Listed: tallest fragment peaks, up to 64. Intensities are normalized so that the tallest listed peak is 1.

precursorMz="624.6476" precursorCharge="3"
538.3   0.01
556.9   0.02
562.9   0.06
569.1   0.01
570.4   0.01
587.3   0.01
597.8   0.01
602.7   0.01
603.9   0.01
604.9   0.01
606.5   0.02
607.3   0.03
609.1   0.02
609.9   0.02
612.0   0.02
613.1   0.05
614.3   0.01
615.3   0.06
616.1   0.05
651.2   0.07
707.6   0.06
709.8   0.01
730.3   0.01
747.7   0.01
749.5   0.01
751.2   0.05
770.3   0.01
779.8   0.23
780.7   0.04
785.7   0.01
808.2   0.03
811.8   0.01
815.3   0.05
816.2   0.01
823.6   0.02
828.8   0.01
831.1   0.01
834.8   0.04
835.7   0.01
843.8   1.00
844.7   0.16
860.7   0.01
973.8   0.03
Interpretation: SVGAGSISDGQLEVM(ox)LHR, high
PTMs: oxidation on M15 | Theoretical neutral mass: 1870.9207 Da | Matched intensity: 58% | Backbone bonds with an ion: 5 of 17 | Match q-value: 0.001 | Order taken from the database: S1-V2, G3-A4, I7-S8, D9-R18
Assigned peaks: y10(2+) at 607.3; y12(2+) at 707.6; y13(2+) at 751.2; y14(2+) at 779.8; y16(2+) at 843.8

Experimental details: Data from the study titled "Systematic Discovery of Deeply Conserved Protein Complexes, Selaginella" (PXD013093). The sample was taken from Selaginella moellendorffii. The sample: run type: fraction series; material: green tissue; extract: native protein extract, size exclusion chromatography; fraction: SEC fraction 20. The digestion used trypsin. The mass spectrometer used for acquisition was Orbitrap Fusion Lumos. Low-resolution MS/MS; allow 0.5 m/z on fragment masses.